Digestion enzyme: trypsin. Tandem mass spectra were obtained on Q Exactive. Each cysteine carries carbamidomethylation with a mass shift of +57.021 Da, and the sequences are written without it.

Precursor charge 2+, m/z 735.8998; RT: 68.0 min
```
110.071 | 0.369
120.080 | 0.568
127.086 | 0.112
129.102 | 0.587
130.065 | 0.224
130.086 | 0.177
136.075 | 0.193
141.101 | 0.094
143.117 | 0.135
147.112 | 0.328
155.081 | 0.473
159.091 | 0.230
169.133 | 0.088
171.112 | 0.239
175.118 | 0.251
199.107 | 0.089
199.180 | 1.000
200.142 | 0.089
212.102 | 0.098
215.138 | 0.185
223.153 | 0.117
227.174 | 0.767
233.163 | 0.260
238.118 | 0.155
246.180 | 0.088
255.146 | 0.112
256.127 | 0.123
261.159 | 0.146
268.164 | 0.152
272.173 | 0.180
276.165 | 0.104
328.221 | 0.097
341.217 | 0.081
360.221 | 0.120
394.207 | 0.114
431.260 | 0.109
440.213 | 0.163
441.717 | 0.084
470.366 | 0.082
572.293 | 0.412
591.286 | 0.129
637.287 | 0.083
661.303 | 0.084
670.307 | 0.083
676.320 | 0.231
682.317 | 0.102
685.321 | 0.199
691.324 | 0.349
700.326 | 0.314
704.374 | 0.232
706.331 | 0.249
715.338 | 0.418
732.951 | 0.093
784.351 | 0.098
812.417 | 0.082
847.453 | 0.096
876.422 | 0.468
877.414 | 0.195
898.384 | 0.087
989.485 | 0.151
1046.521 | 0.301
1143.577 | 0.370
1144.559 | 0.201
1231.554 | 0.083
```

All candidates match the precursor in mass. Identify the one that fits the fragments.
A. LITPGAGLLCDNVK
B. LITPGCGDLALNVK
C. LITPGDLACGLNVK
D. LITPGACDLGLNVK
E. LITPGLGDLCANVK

E; LITPGLGDLCANVK.

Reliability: 99%
Fragment ions:
y1-H2O+	129.10
y1-NH3+	130.09
y1+	147.11
a2+	199.18
b2+	227.17
int(TPG-H2O)	238.12
y2+	246.18
int(TPG)	256.13
int(PGL)	268.16
b3+	328.22
y3+	360.22
y4+	431.26
int(PGLGD)	440.21
y11++	572.29
y5+	591.29
y6+	704.37
y8+	876.42
y10+	1046.52
y11+	1143.58